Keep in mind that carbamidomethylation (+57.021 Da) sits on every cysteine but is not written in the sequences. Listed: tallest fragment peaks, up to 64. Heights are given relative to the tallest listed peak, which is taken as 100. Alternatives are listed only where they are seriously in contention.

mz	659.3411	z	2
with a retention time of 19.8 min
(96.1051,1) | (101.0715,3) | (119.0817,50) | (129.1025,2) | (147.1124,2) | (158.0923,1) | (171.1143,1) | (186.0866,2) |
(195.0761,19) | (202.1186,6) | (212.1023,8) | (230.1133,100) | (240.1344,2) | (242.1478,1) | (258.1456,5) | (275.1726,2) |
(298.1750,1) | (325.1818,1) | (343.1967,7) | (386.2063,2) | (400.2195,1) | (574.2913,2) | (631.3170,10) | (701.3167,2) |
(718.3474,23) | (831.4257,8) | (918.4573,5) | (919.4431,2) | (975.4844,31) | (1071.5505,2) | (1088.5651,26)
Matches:
1) TQIGSLSGGNQQK (99%)
Molecular formula: C53H92N18O21 | Monoisotopic mass: 1316.6684 Da | Precursor error: -0.6 ppm | Intensity explained: 76% | Backbone bonds with an ion: 9 of 12 | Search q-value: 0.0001 | From protein: Galactose/methyl galactoside import ATP-binding protein MglA (mglA, Q8X5D9) | Position in protein: 402-414 | Taxon: Escherichia coli | Stretches of unproven order: T1-Q2, G9-Q11
Peak annotations: {"immonium Q": 101.0715, "y1-H2O": 129.1025, "y1": 147.1124, "int IG": 171.1143, "a2": 202.1186, "b2-H2O": 212.1023, "b2": 230.1133, "int QI": 242.1478, "y2-NH3": 258.1456, "y2": 275.1726, "b3-H2O": 325.1818, "b3": 343.1967, "y3-NH3": 386.2063, "b4": 400.2195, "y5": 574.2913, "y6": 631.3170, "y7-NH3": 701.3167, "y7": 718.3474, "y8": 831.4257, "y9": 918.4573, "y10": 975.4844, "y11-NH3": 1071.5505, "y11": 1088.5651}

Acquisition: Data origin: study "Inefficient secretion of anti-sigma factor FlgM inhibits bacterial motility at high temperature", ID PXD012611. Species of origin: Escherichia coli. Sample conditions: run type: fraction series; material: cells; pool: peptides of all growth temperatures (37°C and 42°C); extract: high pH reversed-phase peptide fraction. Digested with trypsin. Data acquired on Q Exactive.